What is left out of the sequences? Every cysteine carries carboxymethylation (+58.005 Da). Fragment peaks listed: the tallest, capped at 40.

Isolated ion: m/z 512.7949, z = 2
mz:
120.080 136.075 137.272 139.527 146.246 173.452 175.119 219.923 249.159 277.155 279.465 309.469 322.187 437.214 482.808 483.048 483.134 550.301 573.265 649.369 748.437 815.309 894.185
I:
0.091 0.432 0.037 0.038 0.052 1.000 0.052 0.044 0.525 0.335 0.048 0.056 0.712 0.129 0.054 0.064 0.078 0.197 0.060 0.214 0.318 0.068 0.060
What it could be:
1) YLVVLN[+0.9840]FR [firm, 99%]
PTMs: deamidation on N6; Formula: C50H77N11O12; Theoretical neutral mass: 1023.5753 Da; Error: -0.1 ppm; Intensity explained: 64%; Bonds covered: 6 of 7; Protein match: Amino acid transporter heavy chain SLC3A2 (Slc3a2, P10852); Residues: 456-463; Organism: Mus musculus; Precursor neutral mass: 1023.575 Da; Residues the ladder does not order: Y1-L2
Ion assignments: y1 = 175.119, y2 = 322.187, y3 = 437.214, y4 = 550.301, y5 = 649.369, y6 = 748.437, b2 = 277.155, a2 = 249.159, imm. F = 120.080, imm. Y = 136.075

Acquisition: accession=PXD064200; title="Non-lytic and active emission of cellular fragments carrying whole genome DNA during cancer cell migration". Biological source: Mus musculus. The study characterises large non-lytic cellular fragments, termed motile vesicles (MoVes), released by migrating cancer cells, and asks whether they carry genomic DNA and distinct proteins. Vesicle proteins isolated from the conditioned medium of mouse 4T1 breast cancer cells were profiled by LC-MS/MS. Only one run is deposited here, so no comparisons are supported. Protein digestion was performed with trypsin. Instrument for these spectra: Orbitrap Fusion.